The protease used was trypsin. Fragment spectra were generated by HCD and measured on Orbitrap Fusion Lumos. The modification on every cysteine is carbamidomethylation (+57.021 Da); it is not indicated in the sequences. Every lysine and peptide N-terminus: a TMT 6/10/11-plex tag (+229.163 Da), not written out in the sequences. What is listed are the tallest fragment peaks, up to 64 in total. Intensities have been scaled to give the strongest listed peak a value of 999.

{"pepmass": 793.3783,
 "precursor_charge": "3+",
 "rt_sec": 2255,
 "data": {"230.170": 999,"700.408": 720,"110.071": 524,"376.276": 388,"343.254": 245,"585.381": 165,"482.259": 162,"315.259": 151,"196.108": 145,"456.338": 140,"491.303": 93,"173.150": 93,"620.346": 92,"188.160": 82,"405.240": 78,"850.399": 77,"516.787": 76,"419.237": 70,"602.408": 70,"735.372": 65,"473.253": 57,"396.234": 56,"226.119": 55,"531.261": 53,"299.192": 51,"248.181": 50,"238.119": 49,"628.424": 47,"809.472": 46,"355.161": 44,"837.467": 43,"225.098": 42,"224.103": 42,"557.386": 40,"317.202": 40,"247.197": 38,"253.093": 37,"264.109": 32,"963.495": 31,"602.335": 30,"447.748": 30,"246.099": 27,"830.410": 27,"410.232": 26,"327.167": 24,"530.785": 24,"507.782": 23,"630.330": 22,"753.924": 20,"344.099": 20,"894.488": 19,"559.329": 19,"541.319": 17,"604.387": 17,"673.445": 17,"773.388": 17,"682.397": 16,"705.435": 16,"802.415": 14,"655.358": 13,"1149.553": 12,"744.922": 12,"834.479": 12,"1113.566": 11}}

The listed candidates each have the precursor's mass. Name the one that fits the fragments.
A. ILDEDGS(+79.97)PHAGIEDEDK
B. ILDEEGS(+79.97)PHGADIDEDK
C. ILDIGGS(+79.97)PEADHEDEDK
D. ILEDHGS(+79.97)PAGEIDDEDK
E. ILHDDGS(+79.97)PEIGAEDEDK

D, i.e. ILEDHGS(+79.97)PAGEIDDEDK.

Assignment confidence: confident
Peaks accounted for:
- whole tag, 230.17
- b4, 700.41
- imm H, 110.07
- y1, 376.28
- b1, 343.25
- b3, 585.38
- b7-H3PO4 2+, 482.26
- a1, 315.26
- b2, 456.34
- y2, 491.30
- y3, 620.35
- y5, 850.40
- b5 2+, 419.24
- y4, 735.37
- PAG internal, 226.12
- a5, 809.47
- PAGE internal, 355.16
- b5, 837.47
- DH-CO internal, 225.10
- a3, 557.39
- DH internal, 253.09
- y3-H2O, 602.34
- b6 2+, 447.75
- b5-H2O 2+, 410.23
- b8-H3PO4 2+, 530.79
- b6, 894.49
- b13-H3PO4 2+, 773.39
- b4-H2O, 682.40
- y8, 1149.55